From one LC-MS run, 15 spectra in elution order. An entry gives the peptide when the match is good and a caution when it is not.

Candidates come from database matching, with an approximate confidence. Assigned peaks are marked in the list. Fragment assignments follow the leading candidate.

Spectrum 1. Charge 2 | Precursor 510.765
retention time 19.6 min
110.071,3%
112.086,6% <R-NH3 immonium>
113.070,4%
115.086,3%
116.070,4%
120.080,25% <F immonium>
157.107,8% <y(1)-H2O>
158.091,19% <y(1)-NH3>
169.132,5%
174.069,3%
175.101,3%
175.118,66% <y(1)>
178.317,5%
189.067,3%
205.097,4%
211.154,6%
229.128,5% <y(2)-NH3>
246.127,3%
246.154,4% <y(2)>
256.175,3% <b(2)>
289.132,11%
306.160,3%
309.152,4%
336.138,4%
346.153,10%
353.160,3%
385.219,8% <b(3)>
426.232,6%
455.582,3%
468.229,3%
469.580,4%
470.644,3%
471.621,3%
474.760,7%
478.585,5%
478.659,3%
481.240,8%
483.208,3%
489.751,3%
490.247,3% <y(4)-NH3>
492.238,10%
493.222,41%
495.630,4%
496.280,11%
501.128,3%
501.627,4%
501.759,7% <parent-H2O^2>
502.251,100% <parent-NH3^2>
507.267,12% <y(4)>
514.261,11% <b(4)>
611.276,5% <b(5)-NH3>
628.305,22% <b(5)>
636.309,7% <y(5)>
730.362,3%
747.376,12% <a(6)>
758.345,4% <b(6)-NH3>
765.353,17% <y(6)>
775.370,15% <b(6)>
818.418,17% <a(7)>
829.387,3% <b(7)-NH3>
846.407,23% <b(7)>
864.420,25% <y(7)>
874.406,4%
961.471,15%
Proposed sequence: RVEENFAR
Probability correct: 0.99
PTMs: none

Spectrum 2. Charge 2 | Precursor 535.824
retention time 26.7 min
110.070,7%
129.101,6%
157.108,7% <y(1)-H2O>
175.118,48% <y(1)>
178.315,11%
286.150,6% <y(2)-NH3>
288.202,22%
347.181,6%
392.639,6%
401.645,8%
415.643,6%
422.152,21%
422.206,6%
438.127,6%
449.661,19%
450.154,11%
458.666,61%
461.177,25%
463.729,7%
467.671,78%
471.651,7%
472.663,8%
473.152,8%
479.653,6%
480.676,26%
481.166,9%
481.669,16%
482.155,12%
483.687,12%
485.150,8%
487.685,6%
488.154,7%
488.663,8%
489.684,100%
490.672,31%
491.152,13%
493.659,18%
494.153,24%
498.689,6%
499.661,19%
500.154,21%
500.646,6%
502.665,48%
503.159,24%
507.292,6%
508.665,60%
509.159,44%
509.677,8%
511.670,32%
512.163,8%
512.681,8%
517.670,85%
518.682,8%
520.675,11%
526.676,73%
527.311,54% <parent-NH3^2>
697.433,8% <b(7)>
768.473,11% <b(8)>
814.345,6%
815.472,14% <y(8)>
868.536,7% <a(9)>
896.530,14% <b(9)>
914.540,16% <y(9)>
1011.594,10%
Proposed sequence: RVAAISVAQR
Probability correct: 0.90
PTMs: none

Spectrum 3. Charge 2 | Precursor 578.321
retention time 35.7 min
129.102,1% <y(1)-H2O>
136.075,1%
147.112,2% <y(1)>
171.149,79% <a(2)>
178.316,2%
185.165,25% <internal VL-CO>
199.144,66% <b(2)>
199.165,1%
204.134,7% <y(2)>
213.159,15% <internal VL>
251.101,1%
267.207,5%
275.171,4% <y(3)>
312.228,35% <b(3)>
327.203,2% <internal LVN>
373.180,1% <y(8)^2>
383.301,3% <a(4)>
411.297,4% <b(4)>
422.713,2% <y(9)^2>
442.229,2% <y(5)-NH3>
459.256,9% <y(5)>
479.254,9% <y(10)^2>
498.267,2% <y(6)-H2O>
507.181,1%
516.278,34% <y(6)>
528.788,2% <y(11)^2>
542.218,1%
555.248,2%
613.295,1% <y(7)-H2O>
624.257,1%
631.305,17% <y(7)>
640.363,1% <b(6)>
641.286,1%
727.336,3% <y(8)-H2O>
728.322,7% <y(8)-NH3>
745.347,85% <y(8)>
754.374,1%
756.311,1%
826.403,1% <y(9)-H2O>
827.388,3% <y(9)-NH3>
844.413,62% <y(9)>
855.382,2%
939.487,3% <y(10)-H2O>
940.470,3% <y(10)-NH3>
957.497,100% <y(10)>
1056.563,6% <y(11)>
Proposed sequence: VVLVNDGPSAGK
Probability correct: 0.99
PTMs: none

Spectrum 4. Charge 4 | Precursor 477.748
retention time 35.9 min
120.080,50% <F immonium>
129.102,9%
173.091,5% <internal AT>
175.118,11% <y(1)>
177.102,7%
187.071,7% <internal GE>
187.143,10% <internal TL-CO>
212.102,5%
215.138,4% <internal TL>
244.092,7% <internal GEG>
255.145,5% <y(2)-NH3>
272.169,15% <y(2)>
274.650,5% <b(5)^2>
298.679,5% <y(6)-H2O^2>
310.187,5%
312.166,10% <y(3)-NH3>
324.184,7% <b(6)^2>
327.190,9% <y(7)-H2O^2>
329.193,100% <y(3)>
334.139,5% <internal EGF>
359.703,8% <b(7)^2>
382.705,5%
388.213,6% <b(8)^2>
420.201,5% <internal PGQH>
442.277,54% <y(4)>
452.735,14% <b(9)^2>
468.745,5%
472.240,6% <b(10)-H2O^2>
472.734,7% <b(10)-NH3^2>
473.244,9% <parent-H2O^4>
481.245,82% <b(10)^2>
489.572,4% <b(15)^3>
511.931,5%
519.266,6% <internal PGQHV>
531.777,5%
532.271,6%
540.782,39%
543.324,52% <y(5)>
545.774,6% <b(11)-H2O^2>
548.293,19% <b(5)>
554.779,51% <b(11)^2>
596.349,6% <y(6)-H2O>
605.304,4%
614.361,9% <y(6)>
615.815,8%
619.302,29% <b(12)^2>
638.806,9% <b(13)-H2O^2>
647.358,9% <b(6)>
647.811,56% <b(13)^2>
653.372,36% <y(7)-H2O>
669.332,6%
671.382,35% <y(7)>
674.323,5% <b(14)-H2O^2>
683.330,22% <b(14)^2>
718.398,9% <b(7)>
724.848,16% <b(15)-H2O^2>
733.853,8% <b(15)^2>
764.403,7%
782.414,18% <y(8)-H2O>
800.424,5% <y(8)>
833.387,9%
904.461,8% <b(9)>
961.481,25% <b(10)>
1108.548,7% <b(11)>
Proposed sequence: KPGQHVAGEGFEGATLGPR
Probability correct: 0.99
PTMs: none

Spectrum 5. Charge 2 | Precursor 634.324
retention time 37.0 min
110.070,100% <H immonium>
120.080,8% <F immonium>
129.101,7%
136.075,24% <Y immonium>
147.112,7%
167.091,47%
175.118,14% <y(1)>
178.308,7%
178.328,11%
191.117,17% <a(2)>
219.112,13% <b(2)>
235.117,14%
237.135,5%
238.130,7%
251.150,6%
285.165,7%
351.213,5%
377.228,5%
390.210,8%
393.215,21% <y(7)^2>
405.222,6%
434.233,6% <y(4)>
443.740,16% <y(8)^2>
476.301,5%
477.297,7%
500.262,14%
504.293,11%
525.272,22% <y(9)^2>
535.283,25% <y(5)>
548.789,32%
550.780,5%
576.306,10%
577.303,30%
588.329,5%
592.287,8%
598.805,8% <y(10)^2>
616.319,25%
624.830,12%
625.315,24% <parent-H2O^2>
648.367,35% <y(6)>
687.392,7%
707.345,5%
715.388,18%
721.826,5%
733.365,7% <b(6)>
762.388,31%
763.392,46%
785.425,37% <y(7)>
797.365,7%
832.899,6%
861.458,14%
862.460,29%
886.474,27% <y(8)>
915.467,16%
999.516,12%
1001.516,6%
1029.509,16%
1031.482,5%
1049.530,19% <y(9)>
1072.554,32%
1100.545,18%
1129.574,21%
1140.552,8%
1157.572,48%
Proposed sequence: AFYTHLTSTAR
Probability correct: 0.99
PTMs: none
Source protein: GAF domain-like protein (FGENESH: predicted gene_7.342, A0A0K3CLK8)
Residues: 19-29
Organism: Rhodotorula toruloides

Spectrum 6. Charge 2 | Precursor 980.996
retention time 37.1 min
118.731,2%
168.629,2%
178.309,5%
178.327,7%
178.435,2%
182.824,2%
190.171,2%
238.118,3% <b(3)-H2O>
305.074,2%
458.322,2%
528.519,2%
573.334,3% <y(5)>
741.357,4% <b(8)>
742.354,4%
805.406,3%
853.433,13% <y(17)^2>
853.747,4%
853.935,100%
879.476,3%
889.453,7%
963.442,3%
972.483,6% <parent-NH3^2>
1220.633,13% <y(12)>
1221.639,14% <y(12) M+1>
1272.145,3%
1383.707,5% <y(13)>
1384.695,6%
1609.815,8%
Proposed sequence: SPAPPGAYPSASPAHTPVTR
Probability correct: 0.60

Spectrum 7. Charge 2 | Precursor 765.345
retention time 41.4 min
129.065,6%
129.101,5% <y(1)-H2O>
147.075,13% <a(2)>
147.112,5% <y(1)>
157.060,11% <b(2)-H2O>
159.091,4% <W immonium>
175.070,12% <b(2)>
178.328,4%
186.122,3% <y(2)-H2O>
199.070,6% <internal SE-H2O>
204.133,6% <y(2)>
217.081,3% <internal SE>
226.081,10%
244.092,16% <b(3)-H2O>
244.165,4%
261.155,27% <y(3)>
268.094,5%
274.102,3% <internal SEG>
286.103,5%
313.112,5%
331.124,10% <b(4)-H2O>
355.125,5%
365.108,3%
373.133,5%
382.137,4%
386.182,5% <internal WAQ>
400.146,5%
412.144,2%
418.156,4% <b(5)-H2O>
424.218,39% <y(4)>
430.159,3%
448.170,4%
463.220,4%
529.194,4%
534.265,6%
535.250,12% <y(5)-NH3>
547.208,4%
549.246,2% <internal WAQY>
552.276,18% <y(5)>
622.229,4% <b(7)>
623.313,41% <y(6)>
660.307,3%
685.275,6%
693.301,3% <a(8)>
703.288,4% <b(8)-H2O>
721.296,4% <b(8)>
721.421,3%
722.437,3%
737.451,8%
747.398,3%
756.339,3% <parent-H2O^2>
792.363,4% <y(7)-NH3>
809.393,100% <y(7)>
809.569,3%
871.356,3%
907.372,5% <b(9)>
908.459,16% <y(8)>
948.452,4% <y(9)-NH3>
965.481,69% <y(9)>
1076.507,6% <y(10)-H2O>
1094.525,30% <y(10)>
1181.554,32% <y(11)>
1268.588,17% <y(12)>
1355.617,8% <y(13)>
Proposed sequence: SSSSSEGVWAQYGGK
Probability correct: 0.99
PTMs: none

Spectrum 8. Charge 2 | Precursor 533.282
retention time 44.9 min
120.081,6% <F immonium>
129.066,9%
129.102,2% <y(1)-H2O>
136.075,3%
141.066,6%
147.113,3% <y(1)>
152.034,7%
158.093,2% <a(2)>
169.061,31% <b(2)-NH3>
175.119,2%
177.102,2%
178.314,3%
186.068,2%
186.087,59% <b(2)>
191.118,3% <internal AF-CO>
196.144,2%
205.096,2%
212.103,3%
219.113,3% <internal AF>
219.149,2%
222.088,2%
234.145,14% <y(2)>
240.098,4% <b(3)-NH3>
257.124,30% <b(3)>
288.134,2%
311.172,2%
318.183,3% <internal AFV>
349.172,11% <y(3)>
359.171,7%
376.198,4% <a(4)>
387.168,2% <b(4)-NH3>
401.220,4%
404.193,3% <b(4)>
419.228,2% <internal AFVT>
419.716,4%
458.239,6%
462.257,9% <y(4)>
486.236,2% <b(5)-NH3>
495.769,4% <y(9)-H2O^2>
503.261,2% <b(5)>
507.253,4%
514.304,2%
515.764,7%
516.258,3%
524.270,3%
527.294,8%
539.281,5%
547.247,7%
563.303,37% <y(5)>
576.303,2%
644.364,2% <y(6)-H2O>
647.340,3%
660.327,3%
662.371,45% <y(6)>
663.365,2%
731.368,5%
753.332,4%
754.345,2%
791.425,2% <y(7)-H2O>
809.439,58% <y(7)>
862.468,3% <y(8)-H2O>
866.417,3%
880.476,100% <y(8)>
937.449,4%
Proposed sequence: GQAFVTLDSK
Probability correct: 0.99
PTMs: none

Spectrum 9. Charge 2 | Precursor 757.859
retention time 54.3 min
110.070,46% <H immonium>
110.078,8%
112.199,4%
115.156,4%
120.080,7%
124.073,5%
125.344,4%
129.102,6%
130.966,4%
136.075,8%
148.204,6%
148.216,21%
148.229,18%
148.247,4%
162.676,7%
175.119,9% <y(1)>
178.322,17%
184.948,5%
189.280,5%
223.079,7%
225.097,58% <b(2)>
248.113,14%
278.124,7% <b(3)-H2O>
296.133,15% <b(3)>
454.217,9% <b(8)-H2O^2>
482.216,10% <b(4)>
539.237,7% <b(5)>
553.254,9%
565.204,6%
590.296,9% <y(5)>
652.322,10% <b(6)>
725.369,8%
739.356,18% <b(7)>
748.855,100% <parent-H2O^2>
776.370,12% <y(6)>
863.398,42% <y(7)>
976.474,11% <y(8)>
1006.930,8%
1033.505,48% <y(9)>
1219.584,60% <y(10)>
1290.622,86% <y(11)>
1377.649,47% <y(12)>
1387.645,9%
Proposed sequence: HSAWGISWGETQR
Probability correct: 0.99
PTMs: none

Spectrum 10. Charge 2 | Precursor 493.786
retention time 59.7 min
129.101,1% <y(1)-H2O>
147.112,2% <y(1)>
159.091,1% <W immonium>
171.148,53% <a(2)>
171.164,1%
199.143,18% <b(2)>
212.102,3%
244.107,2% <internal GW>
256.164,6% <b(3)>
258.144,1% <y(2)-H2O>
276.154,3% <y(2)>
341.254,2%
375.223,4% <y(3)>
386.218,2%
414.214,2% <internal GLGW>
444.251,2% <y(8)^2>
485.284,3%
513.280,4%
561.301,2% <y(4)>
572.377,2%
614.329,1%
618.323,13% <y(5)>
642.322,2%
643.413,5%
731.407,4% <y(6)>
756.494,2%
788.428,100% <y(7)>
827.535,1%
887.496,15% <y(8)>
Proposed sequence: VVGLGWVEK
Probability correct: 0.99
PTMs: none
Likely interfering peptide: ASALAALQLK (2+), giving y(5) 572.38, y(6) 643.41, y(7) 756.49, y(8) 827.54

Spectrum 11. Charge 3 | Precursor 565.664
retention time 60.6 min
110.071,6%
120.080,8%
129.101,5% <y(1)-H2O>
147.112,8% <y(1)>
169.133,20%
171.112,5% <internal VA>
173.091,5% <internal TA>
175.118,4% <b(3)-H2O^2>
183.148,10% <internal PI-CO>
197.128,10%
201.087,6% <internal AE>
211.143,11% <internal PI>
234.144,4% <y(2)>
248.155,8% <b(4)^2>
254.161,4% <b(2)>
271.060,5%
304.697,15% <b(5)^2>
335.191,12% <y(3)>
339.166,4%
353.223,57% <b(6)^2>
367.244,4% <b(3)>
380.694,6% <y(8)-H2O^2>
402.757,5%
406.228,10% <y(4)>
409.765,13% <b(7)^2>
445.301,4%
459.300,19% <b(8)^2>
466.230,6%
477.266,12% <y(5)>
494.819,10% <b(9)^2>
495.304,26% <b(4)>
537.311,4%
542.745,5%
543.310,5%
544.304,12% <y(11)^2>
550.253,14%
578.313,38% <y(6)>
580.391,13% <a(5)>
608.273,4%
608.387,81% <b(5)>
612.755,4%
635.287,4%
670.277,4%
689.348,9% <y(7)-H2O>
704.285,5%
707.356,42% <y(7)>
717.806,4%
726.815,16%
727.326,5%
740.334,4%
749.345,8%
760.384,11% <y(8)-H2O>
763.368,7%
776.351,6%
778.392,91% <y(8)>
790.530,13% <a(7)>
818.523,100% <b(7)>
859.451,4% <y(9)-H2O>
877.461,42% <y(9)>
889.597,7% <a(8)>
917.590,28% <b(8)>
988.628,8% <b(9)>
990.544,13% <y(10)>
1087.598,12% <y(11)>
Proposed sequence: RPIQLPLVAETAATSK
Probability correct: 0.99
PTMs: none

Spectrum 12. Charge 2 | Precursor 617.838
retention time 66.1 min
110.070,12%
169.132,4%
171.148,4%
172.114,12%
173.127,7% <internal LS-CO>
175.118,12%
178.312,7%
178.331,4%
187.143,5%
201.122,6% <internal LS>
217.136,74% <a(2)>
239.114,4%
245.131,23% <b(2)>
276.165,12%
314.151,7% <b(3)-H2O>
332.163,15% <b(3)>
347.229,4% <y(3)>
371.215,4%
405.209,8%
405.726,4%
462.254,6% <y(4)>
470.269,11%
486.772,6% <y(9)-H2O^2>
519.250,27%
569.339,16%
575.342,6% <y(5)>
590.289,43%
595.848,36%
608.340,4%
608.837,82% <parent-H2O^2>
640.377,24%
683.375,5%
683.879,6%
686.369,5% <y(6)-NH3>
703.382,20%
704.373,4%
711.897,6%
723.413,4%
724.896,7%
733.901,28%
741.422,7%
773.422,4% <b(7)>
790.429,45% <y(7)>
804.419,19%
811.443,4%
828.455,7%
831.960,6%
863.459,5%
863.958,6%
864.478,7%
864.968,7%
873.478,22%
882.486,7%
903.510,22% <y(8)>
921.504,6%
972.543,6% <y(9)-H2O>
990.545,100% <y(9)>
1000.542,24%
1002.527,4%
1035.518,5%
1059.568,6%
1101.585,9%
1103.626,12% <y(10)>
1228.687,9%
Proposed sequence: MLSLSQLDTVK
Probability correct: 0.99
PTMs: none
Likely interfering peptide: DRVVVATSSSLLHTPVTLANETR (4+), giving y(1) 175.12, y(2) 276.17, y(3) 405.21, b(4) 470.27, y(4) 519.25, b(5) 569.34, y(5) 590.29, b(6) 640.38, b(7) 741.42, y(7) 804.42, b(8) 828.46, y(9) 1000.54, y(10) 1101.59, b(12) 1228.69

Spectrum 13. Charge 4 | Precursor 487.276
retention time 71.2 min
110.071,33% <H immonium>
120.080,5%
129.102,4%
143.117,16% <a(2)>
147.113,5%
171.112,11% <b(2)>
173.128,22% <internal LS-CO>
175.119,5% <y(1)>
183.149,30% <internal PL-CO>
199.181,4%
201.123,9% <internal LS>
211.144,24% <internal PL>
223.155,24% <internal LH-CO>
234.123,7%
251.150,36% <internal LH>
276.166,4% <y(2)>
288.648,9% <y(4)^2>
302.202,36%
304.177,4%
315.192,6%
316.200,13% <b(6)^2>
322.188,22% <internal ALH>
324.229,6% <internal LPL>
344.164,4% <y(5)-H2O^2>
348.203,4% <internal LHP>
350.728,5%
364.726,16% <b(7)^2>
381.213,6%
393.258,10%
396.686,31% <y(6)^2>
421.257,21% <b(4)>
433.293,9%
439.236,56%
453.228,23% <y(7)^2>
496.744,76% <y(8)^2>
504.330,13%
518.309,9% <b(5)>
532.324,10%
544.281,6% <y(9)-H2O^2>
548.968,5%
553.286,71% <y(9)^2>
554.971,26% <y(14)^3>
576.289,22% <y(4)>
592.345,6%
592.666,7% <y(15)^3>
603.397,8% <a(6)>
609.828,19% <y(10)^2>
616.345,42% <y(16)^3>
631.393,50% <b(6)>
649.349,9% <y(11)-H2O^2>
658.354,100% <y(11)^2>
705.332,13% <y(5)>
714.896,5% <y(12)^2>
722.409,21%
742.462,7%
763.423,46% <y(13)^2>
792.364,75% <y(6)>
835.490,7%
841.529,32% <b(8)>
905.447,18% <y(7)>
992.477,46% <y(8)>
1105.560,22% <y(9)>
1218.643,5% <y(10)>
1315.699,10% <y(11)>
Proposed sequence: VALHPLPLLSISEHYTR
Probability correct: 0.99
PTMs: none

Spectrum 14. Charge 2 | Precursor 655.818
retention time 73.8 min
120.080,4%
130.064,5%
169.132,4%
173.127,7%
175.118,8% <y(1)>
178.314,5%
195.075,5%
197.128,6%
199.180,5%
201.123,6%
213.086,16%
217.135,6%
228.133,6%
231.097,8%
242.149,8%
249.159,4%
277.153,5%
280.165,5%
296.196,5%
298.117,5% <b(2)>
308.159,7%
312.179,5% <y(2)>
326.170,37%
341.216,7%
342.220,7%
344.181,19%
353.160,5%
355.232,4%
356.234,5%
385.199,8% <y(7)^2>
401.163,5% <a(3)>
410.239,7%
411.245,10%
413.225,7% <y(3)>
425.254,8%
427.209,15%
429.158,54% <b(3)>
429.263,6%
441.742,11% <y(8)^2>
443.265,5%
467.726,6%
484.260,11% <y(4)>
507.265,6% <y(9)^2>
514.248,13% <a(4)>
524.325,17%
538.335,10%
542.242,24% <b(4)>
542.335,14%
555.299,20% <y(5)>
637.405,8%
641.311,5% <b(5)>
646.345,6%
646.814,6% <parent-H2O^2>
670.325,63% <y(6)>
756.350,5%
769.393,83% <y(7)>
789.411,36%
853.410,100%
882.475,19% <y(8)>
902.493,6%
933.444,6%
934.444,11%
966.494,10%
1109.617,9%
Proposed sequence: [Gln->pyro-Glu]-QWMIVDAATHR
Probability correct: 0.99
PTMs: cyclisation to pyroglutamate on the N-terminus

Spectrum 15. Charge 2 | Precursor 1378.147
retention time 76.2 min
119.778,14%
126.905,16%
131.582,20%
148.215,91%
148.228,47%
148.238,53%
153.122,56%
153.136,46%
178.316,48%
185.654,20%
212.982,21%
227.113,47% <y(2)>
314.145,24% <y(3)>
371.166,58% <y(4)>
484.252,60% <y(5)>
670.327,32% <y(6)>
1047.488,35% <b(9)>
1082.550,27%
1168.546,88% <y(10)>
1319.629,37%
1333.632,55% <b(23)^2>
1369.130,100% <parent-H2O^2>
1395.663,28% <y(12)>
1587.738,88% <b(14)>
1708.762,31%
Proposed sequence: ANNYEEGRIPSEVQPWSQWIGSHA
Probability correct: 0.90
PTMs: none

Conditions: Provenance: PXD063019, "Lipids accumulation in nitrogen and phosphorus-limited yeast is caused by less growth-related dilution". The study covers Yarrowia lipolytica and Rhodotorula toruloides. The sample: strain: IFO0880; material: cells; method: label-free data-dependent acquisition, Orbitrap Fusion Lumos. Peptides were generated by digestion with trypsin. Fragmentation was carried out by HCD.